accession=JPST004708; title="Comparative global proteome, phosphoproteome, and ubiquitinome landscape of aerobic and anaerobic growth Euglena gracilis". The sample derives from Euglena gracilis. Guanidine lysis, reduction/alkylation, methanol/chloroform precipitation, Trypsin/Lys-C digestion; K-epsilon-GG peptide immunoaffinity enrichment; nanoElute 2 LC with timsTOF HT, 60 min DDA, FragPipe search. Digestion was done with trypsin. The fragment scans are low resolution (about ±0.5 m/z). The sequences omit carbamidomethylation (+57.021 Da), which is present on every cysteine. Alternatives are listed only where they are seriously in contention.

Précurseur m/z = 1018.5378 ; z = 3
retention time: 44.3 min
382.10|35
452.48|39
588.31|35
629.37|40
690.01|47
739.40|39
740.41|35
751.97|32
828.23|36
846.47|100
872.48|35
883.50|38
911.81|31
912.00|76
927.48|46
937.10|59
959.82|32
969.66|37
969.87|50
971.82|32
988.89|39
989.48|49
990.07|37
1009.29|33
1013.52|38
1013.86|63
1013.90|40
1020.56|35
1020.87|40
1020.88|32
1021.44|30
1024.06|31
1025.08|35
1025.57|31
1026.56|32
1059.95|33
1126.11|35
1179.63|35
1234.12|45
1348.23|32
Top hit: M(+15.99)QIFVKTLTGKTITLEVESNDTIDNVK
Estimated confidence: 90%
Modifications: oxidation on M1 | Chemical formula: C133H225N33O46S | Cleavages seen: 5 of 26 | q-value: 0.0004 | Protein match: Ubiquitin-ribosomal protein eL40 fusion protein (A0A7L5NVQ0) | Neutral mass: 3052.592 Da | Residues whose order the peaks leave open: M1-T9, G10-I13, T14-E18, S19-T22, I23-N25, V26-K27
Ions assigned: y5 = 588.31, y18²⁺ = 988.89, b13²⁺ = 739.40, b18²⁺ = 1025.08, b22²⁺ = 1234.12, b25³⁺ = 937.10, b15²⁺ or b7-H2O = 846.47, y26³⁺ or b26³⁺ = 969.87